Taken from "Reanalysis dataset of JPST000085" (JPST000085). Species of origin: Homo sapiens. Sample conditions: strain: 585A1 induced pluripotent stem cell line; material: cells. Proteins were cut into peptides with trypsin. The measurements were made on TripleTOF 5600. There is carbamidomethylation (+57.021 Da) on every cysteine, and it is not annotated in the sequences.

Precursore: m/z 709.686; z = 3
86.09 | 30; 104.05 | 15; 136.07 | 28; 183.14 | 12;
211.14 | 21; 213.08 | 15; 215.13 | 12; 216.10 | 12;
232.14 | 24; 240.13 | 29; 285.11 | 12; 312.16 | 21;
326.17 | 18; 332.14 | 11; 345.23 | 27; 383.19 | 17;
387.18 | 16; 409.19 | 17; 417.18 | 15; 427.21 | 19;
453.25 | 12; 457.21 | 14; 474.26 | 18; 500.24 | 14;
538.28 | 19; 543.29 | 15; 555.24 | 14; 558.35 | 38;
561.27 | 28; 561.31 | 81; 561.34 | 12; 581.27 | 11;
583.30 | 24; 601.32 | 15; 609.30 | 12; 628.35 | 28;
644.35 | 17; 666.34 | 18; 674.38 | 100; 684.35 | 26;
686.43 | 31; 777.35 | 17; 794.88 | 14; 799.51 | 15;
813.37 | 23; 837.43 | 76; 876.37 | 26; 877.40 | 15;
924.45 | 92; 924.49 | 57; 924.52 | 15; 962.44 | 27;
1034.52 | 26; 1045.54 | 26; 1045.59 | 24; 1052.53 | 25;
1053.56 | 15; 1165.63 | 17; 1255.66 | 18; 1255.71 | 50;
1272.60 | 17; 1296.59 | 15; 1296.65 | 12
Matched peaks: {"232.14": "y2 +GR", "561.31": "y5 +SEI", "674.38": "y6 +I", "837.43": "y7 +Y", "924.49": "y8 +S", "1052.53": "y9 +Q", "1165.63": "y10 +L", "1296.65": "y11 +M", "387.18": "b4", "601.32": "b6 +TL", "962.44": "b9 +TEM", "543.29": "y5-H2O", "1034.52": "y9-H2O", "583.30": "b6-H2O", "684.35": "b7-H2O", "1272.60": "b12-H2O", "86.09": "imm L/I", "136.07": "imm Y"}
Best hit: ASVETLTEMLQSYISEIGR (0.99)
Elemental formula: C91H151N23O33S
Calculated monoisotopic mass: 2126.0565 Da
Backbone bonds with an ion: 10 of 18
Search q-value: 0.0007
Protein: Transcription initiation factor TFIID subunit 8 (TAF8, Q7Z7C8)
Location: 56-74
Taxon: Homo sapiens
Measured neutral mass: 2126.036 Da
Residues the ladder does not order: A1-E4, T5-L6, T7-E8, S15-I17, G18-R19